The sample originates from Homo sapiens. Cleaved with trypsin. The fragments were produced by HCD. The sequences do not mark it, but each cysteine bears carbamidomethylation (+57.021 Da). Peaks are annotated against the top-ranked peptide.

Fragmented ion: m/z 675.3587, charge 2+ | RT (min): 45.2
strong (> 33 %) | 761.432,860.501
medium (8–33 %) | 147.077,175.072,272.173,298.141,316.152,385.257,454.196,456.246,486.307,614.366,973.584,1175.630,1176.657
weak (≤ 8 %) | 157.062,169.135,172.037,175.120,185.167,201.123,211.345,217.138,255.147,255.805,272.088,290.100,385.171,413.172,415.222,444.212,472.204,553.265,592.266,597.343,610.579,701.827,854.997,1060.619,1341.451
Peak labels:
  147.08 a(2)
  157.06 b(2)-H2O
  175.07 b(2)
  175.12 y(1)
  201.12 SL internal
  255.15 y(2)-NH3
  272.09 b(3)-H2O
  272.17 y(2)
  290.10 b(3)
  298.14 N(+0.98)SL-H2O internal
  316.15 N(+0.98)SL internal
  385.26 y(3)
  415.22 N(+0.98)SLV internal
  472.20 b(5)-H2O
  486.31 y(4)
  597.34 y(5)-NH3
  614.37 y(5)
  761.43 y(6)
  860.50 y(7)
  973.58 y(8)
  1060.62 y(9)
Peptide matches:
1) SSN(+0.98)SLVFQTLPR - 0.99
Monoisotopic mass: 1348.6987 Da
Intensity explained: 79%
Source protein: Ribonucleases P/MRP protein subunit POP1 (POP1, Q99575)
Residues: 126-137
Precursor neutral mass: 1348.703 Da